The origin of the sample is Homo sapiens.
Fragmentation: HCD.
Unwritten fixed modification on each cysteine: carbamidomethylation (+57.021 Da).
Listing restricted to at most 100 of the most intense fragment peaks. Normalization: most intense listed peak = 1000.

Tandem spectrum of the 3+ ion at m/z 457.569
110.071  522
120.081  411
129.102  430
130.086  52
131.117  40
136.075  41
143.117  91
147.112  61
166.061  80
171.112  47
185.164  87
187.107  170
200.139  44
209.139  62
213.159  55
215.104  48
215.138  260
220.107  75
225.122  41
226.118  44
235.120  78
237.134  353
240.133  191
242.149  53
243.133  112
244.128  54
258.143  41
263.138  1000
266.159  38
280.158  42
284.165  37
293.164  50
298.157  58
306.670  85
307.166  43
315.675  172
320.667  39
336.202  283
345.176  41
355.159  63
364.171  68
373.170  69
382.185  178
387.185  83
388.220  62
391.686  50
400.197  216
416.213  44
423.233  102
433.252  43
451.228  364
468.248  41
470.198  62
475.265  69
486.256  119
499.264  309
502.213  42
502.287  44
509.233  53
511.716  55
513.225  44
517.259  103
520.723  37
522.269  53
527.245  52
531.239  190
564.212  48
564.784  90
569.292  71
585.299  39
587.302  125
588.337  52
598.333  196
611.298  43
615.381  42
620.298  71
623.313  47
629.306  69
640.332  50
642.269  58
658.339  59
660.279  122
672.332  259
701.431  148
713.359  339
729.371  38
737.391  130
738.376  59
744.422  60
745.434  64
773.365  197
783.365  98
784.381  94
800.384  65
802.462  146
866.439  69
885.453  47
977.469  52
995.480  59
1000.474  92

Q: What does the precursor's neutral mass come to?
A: 1369.685 Da, the result of (m/z minus 1.00728) times 3.

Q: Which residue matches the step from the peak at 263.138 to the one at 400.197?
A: For a gap of 137.059, the match is histidine (H), with residue mass 137.059.

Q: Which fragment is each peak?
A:
ion	m/z
y2	263.138
y3	400.197
y4	499.264
y5	598.333
y6	713.359
y9	1000.474
y10²⁺	564.784
y11²⁺	629.306
b2	243.133
b4	486.256
b5	587.302
b6	658.339
b7	773.365
b7²⁺	387.185
y3-H2O	382.185
y11-H2O²⁺	620.298
b2-H2O	225.122
b4-H2O	468.248
b4-NH3²⁺	235.120
b5-H2O	569.292
b6-H2O	640.332
b6-H2O²⁺	320.667
a2	215.138
DV-CO internal	187.107
VH-CO internal	209.139
DV internal	215.104
VH internal	237.134
EK-H2O internal	240.133
KD internal	244.128
EK internal	258.143
VVH internal	336.202
KDT internal	345.176
EKD-H2O internal	355.159
EKD internal	373.170
KDTA internal	416.213
VVHP internal	433.252
DVVH internal	451.228
H immonium	110.071
F immonium	120.081

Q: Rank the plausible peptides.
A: LEKDTADVVHPF - very strong, 99%